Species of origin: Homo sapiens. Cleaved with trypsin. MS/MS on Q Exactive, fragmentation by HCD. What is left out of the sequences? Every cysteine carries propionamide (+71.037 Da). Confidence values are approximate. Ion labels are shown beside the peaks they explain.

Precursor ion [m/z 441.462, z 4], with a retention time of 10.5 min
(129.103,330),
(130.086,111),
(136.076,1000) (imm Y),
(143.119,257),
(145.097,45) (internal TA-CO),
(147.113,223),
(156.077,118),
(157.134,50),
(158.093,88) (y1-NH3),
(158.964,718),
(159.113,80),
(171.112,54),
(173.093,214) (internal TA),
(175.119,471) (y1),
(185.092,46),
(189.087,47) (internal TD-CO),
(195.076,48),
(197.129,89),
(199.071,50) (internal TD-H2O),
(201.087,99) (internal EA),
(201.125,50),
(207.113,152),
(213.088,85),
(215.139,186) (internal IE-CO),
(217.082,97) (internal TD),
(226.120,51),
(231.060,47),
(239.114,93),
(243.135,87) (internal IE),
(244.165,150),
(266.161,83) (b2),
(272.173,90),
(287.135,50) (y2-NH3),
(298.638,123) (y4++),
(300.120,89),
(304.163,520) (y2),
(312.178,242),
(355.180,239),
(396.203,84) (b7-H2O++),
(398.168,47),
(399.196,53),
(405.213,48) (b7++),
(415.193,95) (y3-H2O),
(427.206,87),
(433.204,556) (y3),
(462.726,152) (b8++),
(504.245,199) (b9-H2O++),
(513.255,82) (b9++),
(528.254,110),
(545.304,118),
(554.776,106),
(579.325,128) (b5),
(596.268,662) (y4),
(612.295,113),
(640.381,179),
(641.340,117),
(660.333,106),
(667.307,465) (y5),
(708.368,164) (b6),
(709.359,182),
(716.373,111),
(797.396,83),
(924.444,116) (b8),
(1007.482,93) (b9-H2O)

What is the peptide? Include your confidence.
  KHEAIETDTAAYEER (confidence 99%)

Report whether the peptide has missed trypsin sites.
1, located after K1.

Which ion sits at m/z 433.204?
m/z 433.204 is due to y3, that is, the last 3 residues (EER), charge 1+.